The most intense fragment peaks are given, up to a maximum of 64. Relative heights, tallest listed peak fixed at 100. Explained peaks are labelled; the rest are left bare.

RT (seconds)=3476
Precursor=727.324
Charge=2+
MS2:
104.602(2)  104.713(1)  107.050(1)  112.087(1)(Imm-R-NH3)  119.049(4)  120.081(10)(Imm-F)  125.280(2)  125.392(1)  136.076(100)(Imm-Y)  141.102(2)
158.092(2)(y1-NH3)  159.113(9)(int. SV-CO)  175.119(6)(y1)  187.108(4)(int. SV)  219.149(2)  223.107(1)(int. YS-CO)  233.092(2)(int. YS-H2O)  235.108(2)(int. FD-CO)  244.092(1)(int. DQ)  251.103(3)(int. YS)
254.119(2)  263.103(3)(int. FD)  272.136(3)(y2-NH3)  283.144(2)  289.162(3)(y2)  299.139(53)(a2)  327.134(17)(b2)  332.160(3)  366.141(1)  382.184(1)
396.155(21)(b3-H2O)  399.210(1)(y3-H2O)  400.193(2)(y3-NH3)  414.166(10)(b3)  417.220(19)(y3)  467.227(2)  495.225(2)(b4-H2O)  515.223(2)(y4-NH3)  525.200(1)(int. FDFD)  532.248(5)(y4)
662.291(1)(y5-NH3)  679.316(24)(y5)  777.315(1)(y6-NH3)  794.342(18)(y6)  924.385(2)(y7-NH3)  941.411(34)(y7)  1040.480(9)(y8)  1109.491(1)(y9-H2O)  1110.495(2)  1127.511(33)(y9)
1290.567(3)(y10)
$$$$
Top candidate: YYSVFDFDQNR
Confidence: 99%
Modifications: none; Elemental formula: C67H88N16O21; Theoretical neutral mass: 1452.6310 Da; Intensity explained: 94%; Bonds covered: 10 of 10; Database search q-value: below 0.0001; Neutral mass: 1452.633 Da

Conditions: The sample was digested using trypsin. Fragmentation | HCD.